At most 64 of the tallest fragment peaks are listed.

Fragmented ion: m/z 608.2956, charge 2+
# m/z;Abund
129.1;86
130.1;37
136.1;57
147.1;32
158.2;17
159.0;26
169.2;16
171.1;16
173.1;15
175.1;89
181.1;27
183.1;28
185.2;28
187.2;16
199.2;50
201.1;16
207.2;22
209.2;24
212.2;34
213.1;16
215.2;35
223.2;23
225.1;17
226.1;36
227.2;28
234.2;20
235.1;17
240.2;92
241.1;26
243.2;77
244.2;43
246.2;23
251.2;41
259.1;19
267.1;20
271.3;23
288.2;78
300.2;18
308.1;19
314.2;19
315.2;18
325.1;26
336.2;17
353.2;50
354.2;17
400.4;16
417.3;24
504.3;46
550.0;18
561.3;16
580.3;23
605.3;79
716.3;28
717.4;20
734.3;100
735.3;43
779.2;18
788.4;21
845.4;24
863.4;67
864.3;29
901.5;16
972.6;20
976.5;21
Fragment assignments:
- y1, 175.1
- y2, 288.2
- y3, 417.3
- y4, 504.3
- y5, 605.3
- y6, 734.3
- y7, 863.4
- y8, 976.5
- b2, 240.2
- b3, 353.2
- y6-18, 716.3
- y7-18, 845.4
- b2-17, 223.2
- b3-17, 336.2
- a2, 212.2
- a3, 325.1
- b3+i, 354.2
- y6+i, 735.3
- y7+i, 864.3
Plausible peptides:
* [Ammonia-loss]-QQLEETSEIR - 0.99
Theoretical neutral mass: 1214.5779 Da | Error: -1.0 ppm | Protein match: Microtubule-actin cross-linking factor 1, isoforms 1/2/3/4 (Macf1, Q9QXZ0) | Position in protein: 4685-4694 | Precursor neutral mass: 1214.577 Da

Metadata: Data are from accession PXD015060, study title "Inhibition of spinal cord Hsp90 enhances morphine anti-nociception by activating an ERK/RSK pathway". Species: Mus musculus. The sample: material: spinal cord lysate; extract: SDS-PAGE gel slice, in-gel trypsin digest. The measurements were made on Orbitrap Fusion Lumos. MS2 resolution: low (0.5 m/z tolerance).